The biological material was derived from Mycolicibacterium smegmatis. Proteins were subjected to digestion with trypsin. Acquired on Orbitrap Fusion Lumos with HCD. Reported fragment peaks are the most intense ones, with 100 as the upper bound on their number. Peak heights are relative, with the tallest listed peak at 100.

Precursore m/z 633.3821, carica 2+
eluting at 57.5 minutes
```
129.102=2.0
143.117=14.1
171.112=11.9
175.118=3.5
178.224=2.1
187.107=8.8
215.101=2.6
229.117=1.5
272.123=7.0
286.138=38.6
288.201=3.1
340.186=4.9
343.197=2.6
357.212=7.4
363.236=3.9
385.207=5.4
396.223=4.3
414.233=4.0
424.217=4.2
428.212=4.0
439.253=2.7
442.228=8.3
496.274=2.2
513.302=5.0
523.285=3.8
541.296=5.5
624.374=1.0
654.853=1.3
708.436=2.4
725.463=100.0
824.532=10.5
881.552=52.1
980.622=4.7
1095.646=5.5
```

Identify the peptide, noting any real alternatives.
GLDVGVPNLILR
Confidence: high

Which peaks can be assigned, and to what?
725.463  y6
881.552  y8
286.138  b3
143.117  a2
171.112  b2
824.532  y7
187.107  int. DV-CO
442.228  b5
357.212  a4
272.123  int. DVG
541.296  b6
1095.646  y10
385.207  b4
513.302  a6
980.622  y9
424.217  b5-H2O
414.233  a5
363.236  y6++
523.285  b6-H2O
175.118  y1
288.201  y2
215.101  int. DV
708.436  y6-NH3
229.117  int. LD
624.374  parent-H2O++

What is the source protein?
Serine aminopeptidase S33 domain-containing protein (MSMEI_2550, I7FJU5), residues 288 to 299; the same sequence is also encoded elsewhere (other genes: 1).